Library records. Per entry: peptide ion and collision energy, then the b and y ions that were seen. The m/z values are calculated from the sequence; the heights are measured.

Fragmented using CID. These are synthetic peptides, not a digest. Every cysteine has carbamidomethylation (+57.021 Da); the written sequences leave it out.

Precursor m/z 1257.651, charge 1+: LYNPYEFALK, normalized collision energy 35
	391.198 | 30 = b3
	478.302 | 310 = y4
	488.250 | 20 = b4
	607.345 | 190 = y5
	651.314 | 90 = b5
	770.408 | 40 = y6
	780.356 | 120 = b6
	867.461 | 960 = y7
	927.425 | 190 = b7
	981.504 | 1000 = y8
	998.462 | 540 = b8
	1111.546 | 350 = b9
	1144.567 | 70 = y9

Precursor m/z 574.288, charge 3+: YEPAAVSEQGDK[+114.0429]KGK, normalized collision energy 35
	293.113 | 200 = b2
	437.741 | 10 = y7^2+
	461.203 | 10 = b4
	532.240 | 10 = b5
	545.778 | 40 = y9^2+
	595.312 | 30 = y10^2+
	630.831 | 20 = y11^2+
	631.309 | 20 = b6
	666.349 | 20 = y12^2+
	689.394 | 10 = y5
	714.876 | 1000 = y13^2+
	718.341 | 10 = b7
	779.397 | 20 = y14^2+
	787.876 | 20 = b14^2+

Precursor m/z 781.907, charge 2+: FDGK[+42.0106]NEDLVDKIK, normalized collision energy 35
	260.197 | 20 = y2
	263.103 | 10 = b2
	388.292 | 90 = y3
	490.230 | 40 = b4
	503.319 | 90 = y4
	537.295 | 10 = y9^2+
	602.387 | 60 = y5
	604.273 | 20 = b5
	622.348 | 40 = y10^2+
	650.859 | 1000 = y11^2+
	708.372 | 40 = y12^2+
	708.854 | 60 = b12^2+
	715.471 | 160 = y6
	733.315 | 40 = b6
	830.498 | 120 = y7
	848.342 | 60 = b7
	959.541 | 70 = y8
	961.426 | 30 = b8
	1060.495 | 40 = b9
	1073.584 | 190 = y9
	1175.521 | 80 = b10
	1300.711 | 20 = y11
	1303.616 | 30 = b11
	1416.701 | 70 = b12

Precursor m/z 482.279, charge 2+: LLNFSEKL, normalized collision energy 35
	227.175 | 280 = b2
	260.197 | 50 = y2
	341.218 | 90 = b3
	369.195 | 40 = y6^2+
	389.239 | 30 = y3
	416.732 | 80 = b7^2+
	425.737 | 30 = y7^2+
	476.271 | 110 = y4
	488.287 | 30 = b4
	575.319 | 20 = b5
	623.340 | 190 = y5
	704.361 | 60 = b6
	737.383 | 1000 = y6
	832.456 | 120 = b7
	850.467 | 70 = y7